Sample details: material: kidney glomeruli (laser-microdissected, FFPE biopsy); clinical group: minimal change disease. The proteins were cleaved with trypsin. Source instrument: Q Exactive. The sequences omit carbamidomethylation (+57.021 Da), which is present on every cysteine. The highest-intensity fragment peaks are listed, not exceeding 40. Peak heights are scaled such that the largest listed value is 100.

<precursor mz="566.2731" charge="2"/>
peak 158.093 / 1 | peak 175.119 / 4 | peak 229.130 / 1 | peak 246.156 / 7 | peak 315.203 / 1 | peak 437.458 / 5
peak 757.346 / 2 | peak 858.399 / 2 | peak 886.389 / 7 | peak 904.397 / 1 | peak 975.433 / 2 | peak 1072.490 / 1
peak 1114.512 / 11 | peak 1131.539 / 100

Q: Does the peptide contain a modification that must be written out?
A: None.

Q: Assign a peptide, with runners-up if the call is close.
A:
  RAAEEAEEAR (prob. 99%)

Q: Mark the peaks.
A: p (1131.539) | b8 (886.389) | y2 (246.156) | y1 (175.119) | b7 (757.346) | a8 (858.399) | y9 (975.433) | y8 (904.397) | y2-NH3 (229.130) | y1-NH3 (158.093)

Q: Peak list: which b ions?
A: b7 and b8.

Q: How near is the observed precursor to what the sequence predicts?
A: m/z (calc) = 566.2731; error = 0.0 ppm.

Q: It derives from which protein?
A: Plectin (PLEC, Q15149), residues 2225 to 2234.

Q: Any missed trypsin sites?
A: 1, C-terminal to R1.